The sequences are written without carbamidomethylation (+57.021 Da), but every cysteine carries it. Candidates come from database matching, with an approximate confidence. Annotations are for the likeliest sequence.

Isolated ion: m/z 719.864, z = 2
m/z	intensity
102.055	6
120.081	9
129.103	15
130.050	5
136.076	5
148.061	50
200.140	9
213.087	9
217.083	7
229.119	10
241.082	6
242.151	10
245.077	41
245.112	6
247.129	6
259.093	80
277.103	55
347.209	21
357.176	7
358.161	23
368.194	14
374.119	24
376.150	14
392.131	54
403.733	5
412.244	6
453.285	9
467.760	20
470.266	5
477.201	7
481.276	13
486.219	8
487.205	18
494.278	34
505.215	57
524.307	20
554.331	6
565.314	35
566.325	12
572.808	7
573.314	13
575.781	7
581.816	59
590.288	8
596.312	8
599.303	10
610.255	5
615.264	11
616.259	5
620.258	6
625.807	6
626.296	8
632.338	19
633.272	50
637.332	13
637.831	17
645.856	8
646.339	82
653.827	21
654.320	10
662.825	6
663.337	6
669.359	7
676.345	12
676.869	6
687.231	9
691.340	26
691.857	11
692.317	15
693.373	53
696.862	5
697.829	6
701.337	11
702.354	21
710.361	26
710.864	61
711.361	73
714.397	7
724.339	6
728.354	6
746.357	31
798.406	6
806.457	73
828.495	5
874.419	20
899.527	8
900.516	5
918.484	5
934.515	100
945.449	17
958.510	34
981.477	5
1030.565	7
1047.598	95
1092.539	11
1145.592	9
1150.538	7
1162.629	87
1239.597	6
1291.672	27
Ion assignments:
148.061	y1 +E
277.103	y2 +E
392.131	y3 +D
505.215	y4 +L
633.272	y5 +Q
746.357	y6 +L
874.419	y7 +Q
945.449	y8 +A
1239.597	y10 +FF
200.140	b2 +KA
347.209	b3 +F
494.278	b4 +F
565.314	b5 +A
693.373	b6 +Q
806.457	b7 +L
403.733	b7++
934.515	b8 +Q
467.760	b8++
1047.598	b9 +L
524.307	b9++
1162.629	b10 +D
581.816	b10++
1291.672	b11 +E
646.339	b11++
130.050	y1-H2O
259.093	y2-H2O
374.119	y3-H2O
487.205	y4-H2O
615.264	y5-H2O
728.354	y6-H2O
676.345	b6-NH3
1030.565	b9-NH3
1145.592	b10-NH3
572.808	b10-H2O++
637.332	b11-H2O++
637.831	b11-NH3++
710.864	p-H2O++
217.083	int(DE-CO)
229.119	int(LD)
242.151	int(QL)
245.077	int(DE)
357.176	int(QLD)
358.161	int(LDE)
486.219	int(QLDE)
102.055	Imm-E
120.081	Imm-F
711.361	p-H2O++ M+1
Rank 1: KAFFAQLQLDEE, high
PTMs: none
Formula: C66H99N15O21
Monoisotopic mass: 1437.7140 Da
Matched intensity: 74%
Bond coverage: 10 of 11

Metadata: Recorded for this sample: run type: standard. Precursor fragmentation: HCD. Material: synthetic peptides.